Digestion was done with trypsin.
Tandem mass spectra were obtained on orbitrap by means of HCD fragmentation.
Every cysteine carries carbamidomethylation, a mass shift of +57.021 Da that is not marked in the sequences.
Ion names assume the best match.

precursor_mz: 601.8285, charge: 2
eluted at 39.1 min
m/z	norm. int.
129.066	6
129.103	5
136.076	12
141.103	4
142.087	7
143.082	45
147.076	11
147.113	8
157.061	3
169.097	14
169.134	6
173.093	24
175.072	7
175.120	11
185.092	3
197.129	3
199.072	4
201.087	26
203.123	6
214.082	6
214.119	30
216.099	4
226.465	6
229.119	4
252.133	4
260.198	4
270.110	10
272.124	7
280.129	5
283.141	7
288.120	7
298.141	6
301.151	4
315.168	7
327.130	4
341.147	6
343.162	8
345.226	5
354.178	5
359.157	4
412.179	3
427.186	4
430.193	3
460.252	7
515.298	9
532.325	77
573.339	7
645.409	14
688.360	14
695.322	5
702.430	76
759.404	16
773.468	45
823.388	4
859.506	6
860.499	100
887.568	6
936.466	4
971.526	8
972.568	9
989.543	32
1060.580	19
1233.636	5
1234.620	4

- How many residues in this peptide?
  Its length is 12 residues.

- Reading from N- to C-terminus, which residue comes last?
  That is arginine (R).

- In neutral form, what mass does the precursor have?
  Subtract 1.00728 from the m/z and multiply the result by 2: 1201.642 Da.

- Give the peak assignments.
  int. AG = 129.066; b2 = 143.082; int. AE-CO = 173.093; y1 = 175.120; int. AE = 201.087; b3 = 214.119; int. SAG = 216.099; int. AES-H2O = 270.110; int. AAE = 272.124; int. AES = 288.120; a4 = 315.168; b4 = 343.162; int. AAES = 359.157; b5-H2O = 412.179; b5 = 430.193; y4-NH3 = 515.298; y4 = 532.325; y5 = 645.409; y6 = 702.430; y7 = 773.468; y8 = 860.499; y9-H2O = 971.526; y9 = 989.543; y10 = 1060.580

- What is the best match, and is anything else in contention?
  AAAESAGLPLFR, firm

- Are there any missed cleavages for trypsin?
  There are none.

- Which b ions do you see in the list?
  b2, b3, b4 and b5.

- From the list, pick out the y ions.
  y1, y4, y5, y6, y7, y8, y9 and y10.